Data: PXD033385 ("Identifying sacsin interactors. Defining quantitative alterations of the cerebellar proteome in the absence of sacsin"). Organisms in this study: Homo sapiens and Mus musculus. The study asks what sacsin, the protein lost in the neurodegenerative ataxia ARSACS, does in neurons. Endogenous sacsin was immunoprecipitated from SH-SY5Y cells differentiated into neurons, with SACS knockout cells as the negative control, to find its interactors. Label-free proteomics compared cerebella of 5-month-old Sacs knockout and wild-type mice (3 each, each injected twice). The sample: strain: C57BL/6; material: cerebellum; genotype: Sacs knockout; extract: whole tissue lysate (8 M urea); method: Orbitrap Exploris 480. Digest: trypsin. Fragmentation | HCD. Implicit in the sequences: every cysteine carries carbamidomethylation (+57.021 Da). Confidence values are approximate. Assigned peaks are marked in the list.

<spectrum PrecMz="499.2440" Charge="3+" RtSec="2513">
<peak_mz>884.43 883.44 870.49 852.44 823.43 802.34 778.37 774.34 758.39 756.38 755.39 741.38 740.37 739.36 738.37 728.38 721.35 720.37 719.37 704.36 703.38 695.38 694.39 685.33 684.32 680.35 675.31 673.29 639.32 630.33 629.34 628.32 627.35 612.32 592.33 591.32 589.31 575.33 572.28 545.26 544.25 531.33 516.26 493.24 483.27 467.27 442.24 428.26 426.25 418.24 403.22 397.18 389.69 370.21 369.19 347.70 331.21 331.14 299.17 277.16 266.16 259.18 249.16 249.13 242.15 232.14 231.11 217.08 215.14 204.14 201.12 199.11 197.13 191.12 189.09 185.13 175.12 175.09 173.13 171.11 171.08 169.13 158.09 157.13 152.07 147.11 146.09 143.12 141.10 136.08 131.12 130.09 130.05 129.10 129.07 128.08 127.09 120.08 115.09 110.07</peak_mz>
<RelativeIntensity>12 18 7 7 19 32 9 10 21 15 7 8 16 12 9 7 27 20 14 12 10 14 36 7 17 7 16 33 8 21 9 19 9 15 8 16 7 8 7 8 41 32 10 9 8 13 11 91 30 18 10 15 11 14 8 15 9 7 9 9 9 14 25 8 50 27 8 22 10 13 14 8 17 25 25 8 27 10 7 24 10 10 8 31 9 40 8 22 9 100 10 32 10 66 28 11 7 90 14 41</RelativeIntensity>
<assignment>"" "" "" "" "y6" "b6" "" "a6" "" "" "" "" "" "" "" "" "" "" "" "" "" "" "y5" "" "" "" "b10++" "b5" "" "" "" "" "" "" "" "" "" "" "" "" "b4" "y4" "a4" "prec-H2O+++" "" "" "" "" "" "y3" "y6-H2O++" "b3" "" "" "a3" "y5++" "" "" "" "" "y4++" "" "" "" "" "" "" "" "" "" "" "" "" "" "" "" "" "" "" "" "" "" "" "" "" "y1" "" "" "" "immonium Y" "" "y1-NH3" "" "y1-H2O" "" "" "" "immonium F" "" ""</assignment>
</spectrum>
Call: (pyro)-QREFEEYIRDK
Confidence: firm, 99%
Modifications: cyclisation to pyroglutamate on the N-terminus; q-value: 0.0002; Observed mass: 1494.710 Da; Order not fixed by the main ion series: Q1-E3, R9-D10